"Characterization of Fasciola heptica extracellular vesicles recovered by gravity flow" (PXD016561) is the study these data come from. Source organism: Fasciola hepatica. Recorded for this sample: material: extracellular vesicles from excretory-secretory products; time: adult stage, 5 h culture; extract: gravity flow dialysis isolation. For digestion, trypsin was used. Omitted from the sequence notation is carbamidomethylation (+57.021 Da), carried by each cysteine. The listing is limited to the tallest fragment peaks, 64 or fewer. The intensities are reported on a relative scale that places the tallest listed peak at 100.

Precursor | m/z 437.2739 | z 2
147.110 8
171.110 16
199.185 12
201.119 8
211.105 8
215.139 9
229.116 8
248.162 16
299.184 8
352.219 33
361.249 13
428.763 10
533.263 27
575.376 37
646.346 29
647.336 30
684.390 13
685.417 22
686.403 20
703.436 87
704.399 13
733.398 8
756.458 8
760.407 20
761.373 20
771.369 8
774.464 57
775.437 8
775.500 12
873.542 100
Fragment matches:
mz,ion
171.110,b2
215.139,int. TL
248.162,y2
352.219,y6++
361.249,y3
428.763,precursor-NH3++
575.376,y5
685.417,y6-H2O
686.403,y6-NH3
703.436,y6
756.458,y7-H2O
774.464,y7
873.542,precursor
Top hit: VAQTLLTK, 0.99
Modified residues: none; Elemental formula: C39H72N10O12; Calculated mass: 872.5331 Da; Precursor error: +0.1 ppm; Backbone bonds with an ion: 5 of 7; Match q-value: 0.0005; Precursor neutral mass: 872.533 Da